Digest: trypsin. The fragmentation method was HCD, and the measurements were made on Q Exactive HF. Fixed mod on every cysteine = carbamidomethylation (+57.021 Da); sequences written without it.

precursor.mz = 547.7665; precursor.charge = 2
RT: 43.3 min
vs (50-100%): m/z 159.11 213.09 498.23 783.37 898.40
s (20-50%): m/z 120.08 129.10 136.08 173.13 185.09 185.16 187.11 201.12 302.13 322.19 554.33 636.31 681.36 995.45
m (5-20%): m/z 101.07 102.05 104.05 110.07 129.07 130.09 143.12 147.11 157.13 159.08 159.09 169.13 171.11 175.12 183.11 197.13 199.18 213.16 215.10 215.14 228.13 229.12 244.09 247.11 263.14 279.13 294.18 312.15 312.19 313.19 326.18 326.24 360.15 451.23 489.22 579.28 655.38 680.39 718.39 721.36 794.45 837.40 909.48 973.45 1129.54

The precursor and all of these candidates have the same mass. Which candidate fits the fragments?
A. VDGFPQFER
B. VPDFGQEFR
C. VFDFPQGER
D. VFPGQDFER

Candidate B: VPDFGQEFR.

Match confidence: confident
Interpreted peaks: 898.40 is y7 | 498.23 is y8^2 | 783.37 is y6 | 636.31 is y5 | 120.08 is imm F | 995.45 is y8 | 322.19 is y2 | 175.12 is y1 | 169.13 is a2 | 101.07 is imm Q | 360.15 is int PDF | 197.13 is b2 | 451.23 is y3 | 102.05 is imm E | 579.28 is y4 | 489.22 is y8-H2O^2 | 312.15 is b3